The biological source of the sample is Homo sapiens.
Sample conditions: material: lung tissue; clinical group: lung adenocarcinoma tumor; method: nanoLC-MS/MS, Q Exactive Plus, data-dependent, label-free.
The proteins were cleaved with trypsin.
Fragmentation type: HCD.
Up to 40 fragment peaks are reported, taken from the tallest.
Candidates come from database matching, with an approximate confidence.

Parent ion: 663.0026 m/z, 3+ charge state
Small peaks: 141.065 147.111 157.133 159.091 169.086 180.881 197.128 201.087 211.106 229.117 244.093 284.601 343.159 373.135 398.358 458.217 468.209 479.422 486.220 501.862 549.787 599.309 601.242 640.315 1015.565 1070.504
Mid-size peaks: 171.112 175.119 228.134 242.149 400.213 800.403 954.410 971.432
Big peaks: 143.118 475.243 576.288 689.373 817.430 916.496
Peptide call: GLAEDIENEVVQITWNR isolated at M+1
Confidence: 90%
Modifications: none; Elemental formula: C86H136N24O30; Matched intensity: 90%; Cleavages seen: 11 of 16; Protein's organism: Homo sapiens; Order taken from the database: G1-L2, E4-D5, E7-E9, W15-N16
Interpreted peaks:
mz,ion
143.118,a2
159.091,imm. W
171.112,b2
175.119,y1
201.087,int AE
228.134,int VQ
229.117,int DI
242.149,b3
244.093,int EN
343.159,int NEV
373.135,int ENE
400.213,y6-H2O(2+)
458.217,y3-NH3
468.209,b5-H2O
475.243,y3
486.220,b5
576.288,y4
599.309,b6
689.373,y5
800.403,y6-NH3
817.430,y6
916.496,y7
954.410,b9-NH3
971.432,b9
1015.565,y8
1070.504,b10